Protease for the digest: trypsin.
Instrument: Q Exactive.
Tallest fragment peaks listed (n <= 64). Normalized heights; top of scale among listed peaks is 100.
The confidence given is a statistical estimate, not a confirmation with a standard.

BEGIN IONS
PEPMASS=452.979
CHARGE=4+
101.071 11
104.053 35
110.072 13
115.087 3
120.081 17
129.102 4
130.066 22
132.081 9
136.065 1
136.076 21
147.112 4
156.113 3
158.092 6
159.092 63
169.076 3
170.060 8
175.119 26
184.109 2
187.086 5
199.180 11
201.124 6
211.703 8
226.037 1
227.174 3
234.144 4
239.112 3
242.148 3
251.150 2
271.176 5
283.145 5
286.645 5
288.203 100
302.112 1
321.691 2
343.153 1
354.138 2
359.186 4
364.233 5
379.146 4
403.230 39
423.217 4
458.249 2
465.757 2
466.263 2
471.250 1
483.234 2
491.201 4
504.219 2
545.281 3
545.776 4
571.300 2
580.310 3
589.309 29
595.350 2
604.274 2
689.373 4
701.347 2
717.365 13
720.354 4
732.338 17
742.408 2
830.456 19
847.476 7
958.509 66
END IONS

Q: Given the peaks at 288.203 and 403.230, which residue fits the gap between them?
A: The spacing of 115.027 matches aspartate (D), whose residue mass is 115.027.

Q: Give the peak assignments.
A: 101.071 Q immonium | 104.053 M immonium | 110.072 H immonium | 158.092 y1-17 | 159.092 W immonium | 175.119 y1 | 199.180 a2 | 227.174 b2 | 239.112 int HT | 242.148 int IQ | 251.150 int LH | 271.176 y2-17 | 286.645 y4-17^2 | 288.203 y2 | 302.112 int WD | 354.138 int HTD | 359.186 b6^2 | 364.233 b3 | 403.230 y3 | 471.250 b8-17^2 | 491.201 int HTDH | 545.281 b9^2 | 571.300 y4-18 | 580.310 b5 | 589.309 y4 | 689.373 a6 | 717.365 b6 | 720.354 y5 | 830.456 b7 | 958.509 b8

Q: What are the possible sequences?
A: LLHTDHIQMMWDLR
Match probability: 99%
Other candidates: none found